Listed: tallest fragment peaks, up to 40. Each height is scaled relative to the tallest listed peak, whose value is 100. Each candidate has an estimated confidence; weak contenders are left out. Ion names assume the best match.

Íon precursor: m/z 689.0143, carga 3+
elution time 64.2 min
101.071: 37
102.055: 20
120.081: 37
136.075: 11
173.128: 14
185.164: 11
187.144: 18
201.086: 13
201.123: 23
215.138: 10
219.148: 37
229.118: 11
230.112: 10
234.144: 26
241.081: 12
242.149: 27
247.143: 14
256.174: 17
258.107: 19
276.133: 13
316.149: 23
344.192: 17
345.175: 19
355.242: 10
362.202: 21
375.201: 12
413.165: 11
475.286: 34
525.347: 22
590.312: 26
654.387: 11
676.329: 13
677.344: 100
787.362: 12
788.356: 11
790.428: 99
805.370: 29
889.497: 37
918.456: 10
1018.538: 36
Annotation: 234.144 = y2 +SK, 362.202 = y3 +Q, 475.286 = y4 +L, 590.312 = y5 +D, 677.344 = y6 +S, 790.428 = y7 +I, 889.497 = y8 +V, 1018.538 = y9 +E, 247.143 = b2 +VF, 375.201 = b3 +Q, 676.329 = b6 +TEA, 805.370 = b7 +E, 918.456 = b8 +L, 344.192 = y3-H2O, 345.175 = y3-NH3, 787.362 = b7-H2O, 219.148 = a2, 173.128 = internal IS-CO, 201.086 = internal EA, 201.123 = internal IS, 229.118 = internal EV, 230.112 = internal QT, 242.149 = internal LQ, 276.133 = internal FQ, 316.149 = internal ISD, 101.071 = Imm-Q, 102.055 = Imm-E, 120.081 = Imm-F
Putative peptide: VFQTEAELQ[+0.9840]EVISDLQSK
Reliability: moderate
Also possible: VFQTEAELQEVISDLQSK at M+1 - very weak
Source protein: DNA repair protein RAD50 (RAD50, Q92878)
Residues: 687-704
Protein's organism: Homo sapiens

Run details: Derived from Homo sapiens. Recorded for this sample: strain: HEK293; material: cells; extract: total proteome; method: SILAC labelling; fraction: 11. Protease: trypsin. Dissociation method: HCD.